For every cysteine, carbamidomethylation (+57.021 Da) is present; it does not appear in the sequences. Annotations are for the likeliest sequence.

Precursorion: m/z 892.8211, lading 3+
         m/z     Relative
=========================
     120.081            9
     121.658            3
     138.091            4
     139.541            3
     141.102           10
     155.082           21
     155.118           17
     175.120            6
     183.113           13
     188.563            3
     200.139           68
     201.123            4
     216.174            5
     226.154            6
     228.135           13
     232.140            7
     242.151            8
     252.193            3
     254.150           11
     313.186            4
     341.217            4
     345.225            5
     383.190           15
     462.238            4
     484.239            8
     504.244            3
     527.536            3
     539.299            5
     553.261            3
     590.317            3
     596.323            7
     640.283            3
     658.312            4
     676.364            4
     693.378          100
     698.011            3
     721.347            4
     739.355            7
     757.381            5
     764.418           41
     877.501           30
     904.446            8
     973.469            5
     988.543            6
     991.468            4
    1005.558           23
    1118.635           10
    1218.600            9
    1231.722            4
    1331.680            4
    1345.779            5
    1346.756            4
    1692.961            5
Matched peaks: y1 +R = 175.120, y2 +G = 232.140, y3 +L = 345.225, y5 +GH = 539.299, y6 +G = 596.323, y7 +P = 693.378, y8 +A = 764.418, y9 +L = 877.501, y10 +Q = 1005.558, y11 +L = 1118.635, y12 +L = 1231.722, y13 +N = 1345.779, y16 +FSL = 1692.961, b2 +NI = 228.135, b12 = 1218.600, b13 +L = 1331.680, y7-NH3 = 676.364, y10-NH3 = 988.543, a2 = 200.139, PG internal = 155.082, SL-H2O internal = 183.113, SL internal = 201.123, LQ internal = 242.151, PGV internal = 254.150, QLA internal = 313.186, LNL internal = 341.217, PGVE internal = 383.190, FSLN internal = 462.238, PGVET internal = 484.239, imm(F) = 120.081
Candidate: NIPGVETSSVFSLNLLQLAPGGHLGR
Assignment confidence: 0.99
Next best: none found
Modified residues: none
Formula: C119H194N34O36
Calculated mass: 2675.4395 Da
Error: +0.7 ppm
Backbone bonds with an ion: 15 of 25
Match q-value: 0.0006
Protein: Large ribosomal subunit protein uL4 C-terminal domain-containing protein (KXV57_006078, A0A229XRB6)
Location: 228-253
Organism: Aspergillus fumigatus
Neutral mass: 2675.441 Da
Order not fixed by the main ion series: N1-I2, P3-V10, F11-S12, G22-H23

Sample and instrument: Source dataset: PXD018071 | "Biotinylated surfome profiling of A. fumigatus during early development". The origin of the sample is Aspergillus fumigatus CEA10. The sample: strain: CEA10; extract: SDS buffer extract. The digesting enzyme was trypsin. Source instrument: Q Exactive HF.